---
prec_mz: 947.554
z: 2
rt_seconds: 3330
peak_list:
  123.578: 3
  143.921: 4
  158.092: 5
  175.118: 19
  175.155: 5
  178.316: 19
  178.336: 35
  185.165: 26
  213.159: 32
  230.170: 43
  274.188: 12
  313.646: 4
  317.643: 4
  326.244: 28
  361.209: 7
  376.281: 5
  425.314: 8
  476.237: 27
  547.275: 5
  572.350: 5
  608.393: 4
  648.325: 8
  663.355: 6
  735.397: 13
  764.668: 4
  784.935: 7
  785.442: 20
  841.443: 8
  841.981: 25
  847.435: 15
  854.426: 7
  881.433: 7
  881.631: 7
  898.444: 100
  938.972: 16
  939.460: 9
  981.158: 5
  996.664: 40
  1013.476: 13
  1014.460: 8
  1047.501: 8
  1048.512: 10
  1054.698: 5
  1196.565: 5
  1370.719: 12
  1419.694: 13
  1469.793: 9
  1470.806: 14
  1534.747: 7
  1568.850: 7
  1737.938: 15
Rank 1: VIIVVK(tmt)DGPGFYTTR - firm
Monoisotopic mass: 1893.0927 Da
Explained intensity: 53%
Backbone bonds with an ion: 7 of 14
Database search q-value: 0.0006
Protein: Trifunctional enzyme subunit alpha, mitochondrial (HADHA, P40939)
Residues: 535-549
Measured neutral mass: 1893.093 Da
Ion assignments: 898.444 [y8], 230.170 [whole tag], 996.664 [b7], 213.159 [b2], 326.244 [b3], 185.165 [a2], 175.118 [y1], 1470.806 [y11+i], 1013.476 [y9], 735.397 [y11^2], 1370.719 [y10], 1469.793 [y11], 425.314 [b4], 784.935 [y12^2], 881.631 [b6], 1568.850 [y12], 158.092 [y1-17]

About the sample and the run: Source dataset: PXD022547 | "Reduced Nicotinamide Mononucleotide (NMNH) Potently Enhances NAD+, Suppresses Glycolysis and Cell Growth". Organism of origin: Homo sapiens. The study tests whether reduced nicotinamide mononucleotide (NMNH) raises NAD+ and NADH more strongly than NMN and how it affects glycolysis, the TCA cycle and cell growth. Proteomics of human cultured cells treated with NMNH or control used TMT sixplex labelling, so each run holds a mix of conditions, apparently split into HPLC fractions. Recorded for this sample: material: cultured cells. The proteins underwent trypsin digestion. Fragmentation by HCD; spectra measured on Orbitrap Fusion Lumos.